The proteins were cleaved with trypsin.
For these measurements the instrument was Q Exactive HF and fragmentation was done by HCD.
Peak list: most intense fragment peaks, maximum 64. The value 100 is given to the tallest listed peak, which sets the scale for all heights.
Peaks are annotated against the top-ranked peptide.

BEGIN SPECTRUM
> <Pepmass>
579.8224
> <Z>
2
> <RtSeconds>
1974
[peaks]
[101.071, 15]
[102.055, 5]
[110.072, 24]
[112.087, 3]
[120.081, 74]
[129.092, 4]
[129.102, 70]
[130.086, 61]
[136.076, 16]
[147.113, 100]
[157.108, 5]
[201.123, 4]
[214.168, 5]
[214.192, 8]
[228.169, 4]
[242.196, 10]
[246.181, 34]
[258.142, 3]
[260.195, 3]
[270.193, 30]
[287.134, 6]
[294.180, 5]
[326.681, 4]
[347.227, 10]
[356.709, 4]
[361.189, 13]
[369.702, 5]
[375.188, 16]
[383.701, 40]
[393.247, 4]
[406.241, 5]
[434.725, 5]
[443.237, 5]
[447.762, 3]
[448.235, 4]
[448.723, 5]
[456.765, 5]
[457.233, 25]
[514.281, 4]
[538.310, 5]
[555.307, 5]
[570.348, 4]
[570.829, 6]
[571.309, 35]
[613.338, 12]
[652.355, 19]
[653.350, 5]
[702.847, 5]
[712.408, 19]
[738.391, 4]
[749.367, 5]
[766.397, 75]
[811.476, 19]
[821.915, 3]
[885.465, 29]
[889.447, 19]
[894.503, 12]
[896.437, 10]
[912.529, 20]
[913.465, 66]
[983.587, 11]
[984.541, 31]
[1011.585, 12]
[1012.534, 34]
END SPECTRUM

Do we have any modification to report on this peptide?
No, none.

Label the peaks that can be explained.
112.087 = imm(R-17), 120.081 = imm(F), 129.102 = y1-18, 130.086 = y1-17, 147.113 = y1, 228.169 = y2-18, 242.196 = a2, 246.181 = y2, 270.193 = b2, 326.681 = b6^2, 361.189 = internal NFV, 375.188 = b7-17^2, 383.701 = b7^2, 393.247 = y3, 448.235 = b8-18^2, 448.723 = b8-17^2, 457.233 = b8^2, 538.310 = b5, 571.309 = p-17^2, 652.355 = b6, 749.367 = b7-17, 766.397 = b7, 885.465 = a8, 889.447 = y8, 896.437 = b8-17, 913.465 = b8, 984.541 = a9, 1012.534 = b9

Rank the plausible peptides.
{"RIPGNNNFVK": "very strong, 99%"}

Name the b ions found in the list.
b2, b5, b6, b7, b8 and b9.

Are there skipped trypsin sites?
Cleavage did not occur after R1; the total is 1.

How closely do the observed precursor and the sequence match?
The mass error is -0.3 ppm, as the calculated m/z is 579.8225.